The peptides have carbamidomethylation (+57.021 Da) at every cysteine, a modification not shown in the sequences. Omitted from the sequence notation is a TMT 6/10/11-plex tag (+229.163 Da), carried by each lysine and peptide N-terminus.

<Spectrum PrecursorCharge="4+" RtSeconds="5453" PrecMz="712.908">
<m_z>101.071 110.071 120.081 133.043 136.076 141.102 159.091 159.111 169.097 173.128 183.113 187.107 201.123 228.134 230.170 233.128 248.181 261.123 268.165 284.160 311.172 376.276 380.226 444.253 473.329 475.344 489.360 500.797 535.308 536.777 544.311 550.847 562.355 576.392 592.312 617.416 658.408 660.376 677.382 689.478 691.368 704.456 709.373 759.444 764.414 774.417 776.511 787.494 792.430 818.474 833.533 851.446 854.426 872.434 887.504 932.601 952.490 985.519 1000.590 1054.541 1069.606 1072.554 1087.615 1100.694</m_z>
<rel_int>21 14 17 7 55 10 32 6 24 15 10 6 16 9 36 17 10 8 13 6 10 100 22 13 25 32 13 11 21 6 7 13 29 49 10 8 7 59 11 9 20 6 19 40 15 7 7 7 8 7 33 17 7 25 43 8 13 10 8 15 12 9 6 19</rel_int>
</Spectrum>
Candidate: TISEVQLSVSAGSPYPAVGSLTVK
Estimated probability: 0.99
Formula: C122[13C]8H216N28[15N]2O40; Backbone bonds with an ion: 13 of 23; Order not shown by the fragments: T1-E4, V9-Y15, P16-A17
Identified fragments: 101.071 = immonium Q | 136.076 = immonium Y | 141.102 = internal-PA-28 | 159.111 = internal-SV-28 | 169.097 = internal-PA | 173.128 = internal-IS-28 | 183.113 = internal-IS-18 | 187.107 = internal-SV | 201.123 = internal-IS | 228.134 = internal-VQ | 230.170 = cleaved tag | 233.128 = internal-PY-28 | 261.123 = internal-PY | 268.165 = internal-PAV | 376.276 = y1 | 475.344 = y2 | 550.847 = y9^2 | 576.392 = y3 | 660.376 = b4 | 689.478 = y4 | 759.444 = b5 | 776.511 = y5 | 833.533 = y6 | 887.504 = b6 | 932.601 = y7 | 1000.590 = b7 | 1069.606 = b8-18 | 1087.615 = b8 | 1100.694 = y9
Likely co-fragmented peptide: YAASSYLSLTSSDWK (3+), giving 535.308 = b3 | 562.355 = y2 | 677.382 = y3 | 709.373 = b5 | 764.414 = y4 | 851.446 = y5 | 872.434 = b6 | 952.490 = y6 | 985.519 = b7 | 1072.554 = b8

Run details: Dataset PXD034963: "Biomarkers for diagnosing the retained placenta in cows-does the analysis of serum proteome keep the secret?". Source organism: Bos taurus. Enzyme used for proteolysis: trypsin. Data were collected on Q Exactive.